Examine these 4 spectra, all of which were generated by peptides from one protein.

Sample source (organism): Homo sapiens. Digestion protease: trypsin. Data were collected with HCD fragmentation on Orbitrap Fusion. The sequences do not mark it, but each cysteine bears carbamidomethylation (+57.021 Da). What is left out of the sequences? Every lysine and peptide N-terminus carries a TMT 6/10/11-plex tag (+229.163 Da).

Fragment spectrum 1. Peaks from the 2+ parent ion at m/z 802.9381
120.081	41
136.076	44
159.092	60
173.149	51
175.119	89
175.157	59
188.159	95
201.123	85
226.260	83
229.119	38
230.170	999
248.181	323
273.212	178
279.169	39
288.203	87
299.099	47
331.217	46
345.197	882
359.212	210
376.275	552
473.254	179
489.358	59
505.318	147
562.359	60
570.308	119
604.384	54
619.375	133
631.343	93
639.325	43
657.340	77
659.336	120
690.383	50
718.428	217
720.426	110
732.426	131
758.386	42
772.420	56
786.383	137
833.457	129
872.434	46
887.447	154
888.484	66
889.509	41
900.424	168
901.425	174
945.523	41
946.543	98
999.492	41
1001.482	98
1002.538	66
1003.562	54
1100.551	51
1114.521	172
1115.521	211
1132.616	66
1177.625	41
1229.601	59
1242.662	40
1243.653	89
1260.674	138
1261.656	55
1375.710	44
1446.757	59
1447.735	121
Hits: {"N[Deamidated]QWIDNVEK": "99%"}
Fragment annotation: 159.092: imm(W), 201.123: internal ID-CO, 229.119: internal ID, 230.170: whole tag, 345.197: b_1, 376.275: y_1, 473.254: b_2, 505.318: y_2, 604.384: y_3, 631.343: a_3, 659.336: b_3, 718.428: y_4, 772.420: b_4, 833.457: y_5, 887.447: b_5, 946.543: y_6, 1001.482: b_6, 1100.551: b_7, 1132.616: y_7, 1229.601: b_8, 1242.662: y_8-H2O, 1243.653: y_8-NH3, 1260.674: y_8

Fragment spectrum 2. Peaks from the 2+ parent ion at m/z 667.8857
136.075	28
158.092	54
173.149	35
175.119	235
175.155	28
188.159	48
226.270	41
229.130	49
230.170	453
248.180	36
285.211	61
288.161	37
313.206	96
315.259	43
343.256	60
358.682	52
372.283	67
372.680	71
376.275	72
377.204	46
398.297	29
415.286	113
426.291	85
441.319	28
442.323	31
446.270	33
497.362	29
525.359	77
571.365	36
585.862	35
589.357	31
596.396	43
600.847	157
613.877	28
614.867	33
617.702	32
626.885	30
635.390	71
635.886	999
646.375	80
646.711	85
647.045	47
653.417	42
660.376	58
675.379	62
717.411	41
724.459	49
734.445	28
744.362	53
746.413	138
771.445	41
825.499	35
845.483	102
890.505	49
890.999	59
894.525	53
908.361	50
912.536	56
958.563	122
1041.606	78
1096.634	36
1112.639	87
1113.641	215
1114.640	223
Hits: {"M[Oxidation]LVAGATSIAR": "99%"}
Fragment annotation: 158.092: y_1-NH3, 175.119: y_1, 229.130: y_2-NH3, 230.170: whole tag, 377.204: b_1, 426.291: b_2-CH4SO, 446.270: y_4, 525.359: b_3-CH4SO, 589.357: b_3, 596.396: b_4-CH4SO, 635.886: p-CH4SO^2, 653.417: b_5-CH4SO, 675.379: y_7, 717.411: b_5, 746.413: y_8, 825.499: b_7-CH4SO, 845.483: y_9, 912.536: b_8-CH4SO, 958.563: y_10

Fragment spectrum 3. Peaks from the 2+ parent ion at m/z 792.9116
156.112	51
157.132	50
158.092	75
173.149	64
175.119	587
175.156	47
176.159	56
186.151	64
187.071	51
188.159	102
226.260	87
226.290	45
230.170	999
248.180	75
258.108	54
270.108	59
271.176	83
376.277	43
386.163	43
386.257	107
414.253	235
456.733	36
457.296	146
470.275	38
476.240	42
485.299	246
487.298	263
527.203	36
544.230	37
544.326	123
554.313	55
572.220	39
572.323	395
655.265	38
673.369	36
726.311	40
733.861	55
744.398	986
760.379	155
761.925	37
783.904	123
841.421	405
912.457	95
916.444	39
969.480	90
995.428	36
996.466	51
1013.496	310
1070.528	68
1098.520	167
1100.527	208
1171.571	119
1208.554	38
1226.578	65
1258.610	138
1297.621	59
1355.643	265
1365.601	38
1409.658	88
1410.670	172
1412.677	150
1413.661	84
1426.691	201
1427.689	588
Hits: {"PSASPGDAGEQAIR": "99%"}
Fragment annotation: 158.092: y_1-NH3, 175.119: y_1, 187.071: internal DA, 230.170: whole tag, 258.108: internal EQ, 270.108: internal PGD, 271.176: y_2-NH3, 386.163: internal AGEQ, 386.257: a_2, 414.253: b_2, 457.296: a_3, 470.275: y_4-NH3, 487.298: y_4, 544.326: a_4, 554.313: b_4-H2O, 572.323: b_4, 673.369: y_6, 744.398: y_7, 783.904: p-H2O^2, 841.421: b_7, 912.457: b_8, 916.444: y_9, 969.480: b_9, 996.466: y_10-NH3, 1013.496: y_10, 1070.528: a_10, 1098.520: b_10, 1100.527: y_11, 1171.571: y_12, 1208.554: b_11-H2O, 1226.578: b_11, 1258.610: y_13, 1297.621: b_12

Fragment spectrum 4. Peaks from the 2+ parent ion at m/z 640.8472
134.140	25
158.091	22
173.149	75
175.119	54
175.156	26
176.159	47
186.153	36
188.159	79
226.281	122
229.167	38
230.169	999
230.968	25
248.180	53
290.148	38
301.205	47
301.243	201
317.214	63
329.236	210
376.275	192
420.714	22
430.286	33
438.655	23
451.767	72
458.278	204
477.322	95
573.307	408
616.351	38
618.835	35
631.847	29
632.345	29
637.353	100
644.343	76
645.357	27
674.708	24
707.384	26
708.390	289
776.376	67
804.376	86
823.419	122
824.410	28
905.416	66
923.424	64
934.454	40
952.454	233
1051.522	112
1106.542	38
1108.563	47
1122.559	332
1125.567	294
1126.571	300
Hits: {"VEN[Deamidated]ACTK": "99%"}
Fragment annotation: 230.169: whole tag, 301.243: a_1, 329.236: b_1, 376.275: y_1, 430.286: a_2, 458.278: b_2, 477.322: y_2, 573.307: b_3, 616.351: a_4, 631.847: p-H2O^2, 632.345: p-H2O^2 iso1, 637.353: y_3, 644.343: b_4, 708.390: y_4, 776.376: a_5, 804.376: b_5, 823.419: y_5, 905.416: b_6, 934.454: y_6-H2O, 952.454: y_6

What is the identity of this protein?
Vinculin (VCL, P18206).

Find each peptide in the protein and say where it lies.
VENACTK (81-87), PSASPGDAGEQAIR (287-300), NQWIDNVEK (700-708), MLVAGATSIAR (748-758).

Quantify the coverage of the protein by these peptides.
Residues covered: 41; residues in the protein: 1134; coverage: 4%.